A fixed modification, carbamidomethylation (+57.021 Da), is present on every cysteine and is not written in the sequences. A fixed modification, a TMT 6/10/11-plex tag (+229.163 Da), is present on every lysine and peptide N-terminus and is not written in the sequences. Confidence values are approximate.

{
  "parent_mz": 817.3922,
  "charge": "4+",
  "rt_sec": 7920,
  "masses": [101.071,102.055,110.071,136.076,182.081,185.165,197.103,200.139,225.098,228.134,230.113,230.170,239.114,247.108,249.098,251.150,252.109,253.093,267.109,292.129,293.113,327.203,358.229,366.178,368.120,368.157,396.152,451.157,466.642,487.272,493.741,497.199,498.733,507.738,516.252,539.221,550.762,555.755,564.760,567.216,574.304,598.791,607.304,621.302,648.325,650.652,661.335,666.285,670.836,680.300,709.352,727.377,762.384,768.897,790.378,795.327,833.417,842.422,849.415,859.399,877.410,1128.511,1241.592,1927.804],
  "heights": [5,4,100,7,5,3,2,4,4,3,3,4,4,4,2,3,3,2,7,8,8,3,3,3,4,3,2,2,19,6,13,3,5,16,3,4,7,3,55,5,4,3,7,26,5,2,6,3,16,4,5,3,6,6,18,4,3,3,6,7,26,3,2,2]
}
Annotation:
182.081,y1 +Y
358.229,b1 +Q
487.272,b2 +E
574.304,b3 +S
661.335,b4 +S
790.378,b5 +E
877.410,b6 +S
507.738,b7^2 +H
1128.511,b8 +N
564.760,b8^2
1241.592,b9 +I
621.302,b9^2
670.836,b10^2 +V
727.377,b11^2 +I
842.422,b13^2 +TE
650.652,b15^3 +HE
292.129,y2-H2O
293.113,y2-NH3
859.399,b6-H2O
498.733,b7-H2O^2
555.755,b8-H2O^2
768.897,b12-H2O^2
833.417,b13-H2O^2
762.384,a5
849.415,a6
197.103,internal-SH-CO
200.139,internal-NI-CO
225.098,internal-SH
228.134,internal-NI
230.113,internal-TQ
239.114,internal-EH-CO
249.098,internal-EH-H2O
251.150,internal-HL
252.109,internal-HN
253.093,internal-DH
267.109,internal-EH
327.203,internal-NIV
366.178,internal-HEV
368.120,internal-DDH
368.157,internal-TEH
396.152,internal-EHE
497.199,internal-TEHE
101.071,imm. Q
102.055,imm. E
110.071,imm. H
136.076,imm. Y
230.170,whole tag
Peptide: QESSESHNIVITEHEVAQDDHLTQQY
Confidence in the match: 0.99
Runners-up: -
Modified residues: only the fixed ones; Error: +2.2 ppm; Matched intensity: 82%; Bond coverage: 14 of 25; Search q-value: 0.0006; From protein: Semenogelin-2 (SEMG2, Q02383); Location: 548-573; Taxon: Homo sapiens; Stretches of unproven order: T12-E13, H14-E15, V16-Q25

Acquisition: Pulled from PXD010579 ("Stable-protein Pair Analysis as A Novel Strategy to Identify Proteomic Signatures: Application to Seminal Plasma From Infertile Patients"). Sample origin: Homo sapiens. Digest: trypsin. Fragmentation was carried out by HCD, with LTQ Orbitrap Velos as the instrument.